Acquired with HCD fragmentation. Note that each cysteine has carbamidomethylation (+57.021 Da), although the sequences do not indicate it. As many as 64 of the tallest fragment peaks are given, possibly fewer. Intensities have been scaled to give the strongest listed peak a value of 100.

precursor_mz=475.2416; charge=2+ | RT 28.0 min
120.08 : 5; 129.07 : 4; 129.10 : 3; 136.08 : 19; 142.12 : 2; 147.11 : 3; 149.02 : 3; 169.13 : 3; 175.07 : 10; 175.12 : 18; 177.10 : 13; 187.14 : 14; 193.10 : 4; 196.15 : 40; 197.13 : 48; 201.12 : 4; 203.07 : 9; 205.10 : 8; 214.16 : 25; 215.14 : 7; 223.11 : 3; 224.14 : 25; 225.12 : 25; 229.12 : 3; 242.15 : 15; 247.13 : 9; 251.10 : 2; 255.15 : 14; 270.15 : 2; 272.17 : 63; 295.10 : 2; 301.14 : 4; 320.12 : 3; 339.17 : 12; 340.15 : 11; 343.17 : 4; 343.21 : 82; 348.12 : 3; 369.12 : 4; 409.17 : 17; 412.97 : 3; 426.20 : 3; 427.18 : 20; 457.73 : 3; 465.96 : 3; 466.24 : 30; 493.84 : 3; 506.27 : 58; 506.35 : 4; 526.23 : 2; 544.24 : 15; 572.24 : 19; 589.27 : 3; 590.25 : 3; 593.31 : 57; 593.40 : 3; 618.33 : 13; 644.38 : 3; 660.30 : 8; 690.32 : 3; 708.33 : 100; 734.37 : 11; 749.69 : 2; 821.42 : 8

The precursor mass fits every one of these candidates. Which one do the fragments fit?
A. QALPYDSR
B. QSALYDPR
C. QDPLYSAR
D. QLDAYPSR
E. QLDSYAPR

E, which is QLDSYAPR.

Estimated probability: 0.99
Matched peaks: 136.08 (immonium Y) | 175.07 (internal DS-CO) | 175.12 (y1) | 201.12 (internal LD-CO) | 203.07 (internal DS) | 214.16 (a2) | 223.11 (internal SY-CO) | 224.14 (b2-H2O) | 225.12 (b2-NH3) | 229.12 (internal LD) | 242.15 (b2) | 251.10 (internal SY) | 255.15 (y2-NH3) | 272.17 (y2) | 339.17 (b3-H2O) | 340.15 (b3-NH3) | 343.21 (y3) | 426.20 (b4-H2O) | 427.18 (b4-NH3) | 466.24 (parent-H2O^2+) | 506.27 (y4) | 589.27 (b5-H2O) | 590.25 (b5-NH3) | 593.31 (y5) | 660.30 (b6-H2O) | 690.32 (y6-H2O) | 708.33 (y6) | 821.42 (y7)